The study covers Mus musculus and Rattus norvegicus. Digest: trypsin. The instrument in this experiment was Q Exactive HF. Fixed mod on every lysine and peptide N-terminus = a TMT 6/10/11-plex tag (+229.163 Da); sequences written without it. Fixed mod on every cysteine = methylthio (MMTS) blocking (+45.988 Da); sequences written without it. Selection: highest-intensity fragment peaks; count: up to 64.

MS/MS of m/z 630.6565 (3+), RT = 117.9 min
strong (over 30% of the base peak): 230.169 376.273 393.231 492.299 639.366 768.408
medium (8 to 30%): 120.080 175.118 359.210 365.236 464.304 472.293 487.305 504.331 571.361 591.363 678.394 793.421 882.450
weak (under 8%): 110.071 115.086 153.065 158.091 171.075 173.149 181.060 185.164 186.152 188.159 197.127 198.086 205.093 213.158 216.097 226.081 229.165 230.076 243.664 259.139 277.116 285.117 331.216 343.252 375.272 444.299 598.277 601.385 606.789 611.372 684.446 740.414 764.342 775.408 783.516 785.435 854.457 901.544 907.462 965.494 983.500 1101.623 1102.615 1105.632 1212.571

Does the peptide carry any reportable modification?
No reportable modification.

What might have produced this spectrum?
YVFENTNDSSQK (prob. 99%)

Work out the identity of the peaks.
120.08 F immonium
198.09 internal-NT-H2O
216.10 internal-NT
230.08 internal-ND
230.17 tag ion
277.12 internal-FE
365.24 a1
376.27 y1
393.23 b1
464.30 a2
487.31 y2-NH3
492.30 b2
504.33 y2
591.36 y3
611.37 a3
639.37 b3
678.39 y4
740.41 a4
768.41 b4
775.41 y5-H2O
793.42 y5
854.46 a5
882.45 b5
907.46 y6
965.49 b6-H2O
983.50 b6
1212.57 b8

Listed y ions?
y1, y2, y3, y4, y5 and y6.

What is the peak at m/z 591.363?
m/z 591.363 is due to y3, that is, the last 3 residues (SQK), charge 1+.

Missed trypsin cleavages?
Zero.